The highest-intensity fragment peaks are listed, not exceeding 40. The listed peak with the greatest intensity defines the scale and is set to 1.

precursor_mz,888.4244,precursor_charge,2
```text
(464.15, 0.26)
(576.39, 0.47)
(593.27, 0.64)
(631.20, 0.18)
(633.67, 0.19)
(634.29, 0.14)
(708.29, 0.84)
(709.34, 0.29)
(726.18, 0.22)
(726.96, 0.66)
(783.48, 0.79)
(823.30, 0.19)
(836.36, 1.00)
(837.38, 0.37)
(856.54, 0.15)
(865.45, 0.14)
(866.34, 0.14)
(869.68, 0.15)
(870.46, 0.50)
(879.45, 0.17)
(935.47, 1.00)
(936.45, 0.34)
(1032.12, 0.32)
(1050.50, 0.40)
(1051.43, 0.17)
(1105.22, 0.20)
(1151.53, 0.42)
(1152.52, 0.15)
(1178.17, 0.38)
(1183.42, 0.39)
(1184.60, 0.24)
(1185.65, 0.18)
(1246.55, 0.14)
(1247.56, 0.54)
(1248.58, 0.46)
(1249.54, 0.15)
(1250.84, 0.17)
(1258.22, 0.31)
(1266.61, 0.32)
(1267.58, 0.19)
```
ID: (pyro)-QVLGEDTDVKDEAAFR (99%)
PTMs: cyclisation to pyroglutamate on the N-terminus
Monoisotopic mass: 1774.8374 Da
Precursor error: -1.8 ppm
Backbone bonds with an ion: 10 of 15
Measured neutral mass: 1774.834 Da
Explained peaks:
```text
(464.15, 0.26) (y4)
(576.39, 0.47) (y10++)
(593.27, 0.64) (y5)
(631.20, 0.18) (?)
(633.67, 0.19) (y11++)
(634.29, 0.14) (?)
(708.29, 0.84) (y6)
(709.34, 0.29) (?)
(726.18, 0.22) (b7)
(726.96, 0.66) (y13++)
(783.48, 0.79) (y14++)
(823.30, 0.19) (b8-H2O)
(836.36, 1.00) (y7)
(837.38, 0.37) (y7 M+1)
(856.54, 0.15) (?)
(865.45, 0.14) (?)
(866.34, 0.14) (?)
(869.68, 0.15) (?)
(870.46, 0.50) (?)
(879.45, 0.17) (parent-H2O++)
(935.47, 1.00) (y8)
(936.45, 0.34) (y8 M+1)
(1032.12, 0.32) (?)
(1050.50, 0.40) (y9)
(1051.43, 0.17) (?)
(1105.22, 0.20) (?)
(1151.53, 0.42) (y10)
(1152.52, 0.15) (y10 M+1)
(1178.17, 0.38) (?)
(1183.42, 0.39) (b11)
(1184.60, 0.24) (b11 M+1)
(1185.65, 0.18) (?)
(1246.55, 0.14) (?)
(1247.56, 0.54) (?)
(1248.58, 0.46) (?)
(1249.54, 0.15) (?)
(1250.84, 0.17) (?)
(1258.22, 0.31) (?)
(1266.61, 0.32) (y11)
(1267.58, 0.19) (y11 M+1)
```

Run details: Cleavage enzyme: trypsin. Instrument: LTQ Orbitrap Velos; fragmentation: CID. The fragment scans are low resolution (about ±0.5 m/z).